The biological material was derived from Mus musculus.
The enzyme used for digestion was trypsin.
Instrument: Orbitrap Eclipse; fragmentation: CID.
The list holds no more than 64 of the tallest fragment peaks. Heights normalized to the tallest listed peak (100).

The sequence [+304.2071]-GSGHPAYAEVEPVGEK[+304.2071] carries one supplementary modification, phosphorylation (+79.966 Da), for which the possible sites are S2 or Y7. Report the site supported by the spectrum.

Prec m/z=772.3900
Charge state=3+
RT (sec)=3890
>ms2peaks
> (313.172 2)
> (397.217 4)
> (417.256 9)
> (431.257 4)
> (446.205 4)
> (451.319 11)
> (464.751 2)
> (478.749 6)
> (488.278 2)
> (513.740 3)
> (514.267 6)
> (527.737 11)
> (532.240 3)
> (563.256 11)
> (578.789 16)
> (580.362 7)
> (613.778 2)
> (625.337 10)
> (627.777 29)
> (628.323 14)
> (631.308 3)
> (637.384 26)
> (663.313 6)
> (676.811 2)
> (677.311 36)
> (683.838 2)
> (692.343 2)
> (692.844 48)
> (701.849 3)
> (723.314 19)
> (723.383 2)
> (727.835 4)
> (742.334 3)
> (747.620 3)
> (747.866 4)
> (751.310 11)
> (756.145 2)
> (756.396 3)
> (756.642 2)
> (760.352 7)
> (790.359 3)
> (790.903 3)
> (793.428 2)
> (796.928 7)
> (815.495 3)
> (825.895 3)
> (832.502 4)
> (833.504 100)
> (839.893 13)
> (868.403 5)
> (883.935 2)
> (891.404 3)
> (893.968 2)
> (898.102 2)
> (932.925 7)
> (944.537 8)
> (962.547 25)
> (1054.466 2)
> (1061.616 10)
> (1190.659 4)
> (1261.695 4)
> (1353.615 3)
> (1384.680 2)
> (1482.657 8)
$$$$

Agreement with b6++ at 446.205, b4 at 723.314 and y12++ at 796.928 is found for S2 but not for Y7. Site assignment: S2 ([+304.2071]-GS[+79.9663]GHPAYAEVEPVGEK[+304.2071]).

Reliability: 99%
Fragment matches: 313.172 [b4-H3PO4++]; 397.217 [b6-H3PO4++]; 417.256 [y5++]; 431.257 [b2-H3PO4]; 446.205 [b6++]; 451.319 [y1]; 478.749 [b7-H3PO4++]; 488.278 [b3-H3PO4]; 514.267 [b8-H3PO4++]; 527.737 [b7++]; 532.240 [int(PAYAE)]; 563.256 [b8++]; 578.789 [b9-H3PO4++]; 580.362 [y2]; 625.337 [b4-H3PO4]; 627.777 [b9++]; 628.323 [b10-H3PO4++]; 631.308 [int(PAYAEV)]; 637.384 [y3]; 677.311 [b10++]; 692.844 [b11-H3PO4++]; 723.314 [b4]; 790.359 [b12++]; 790.903 [b13-H3PO4++]; 793.428 [b6-H3PO4]; 796.928 [y12++]; 815.495 [y5-H2O]; 833.504 [y5]; 839.893 [b13++]; 868.403 [b14++]; 883.935 [b15-H3PO4++]; 891.404 [b6]; 893.968 [y14++]; 932.925 [b15++]; 944.537 [y6-H2O]; 962.547 [y6]; 1054.466 [b7]; 1061.616 [y7]; 1190.659 [y8]; 1261.695 [y9]; 1353.615 [b10]; 1384.680 [b11-H3PO4]; 1482.657 [b11]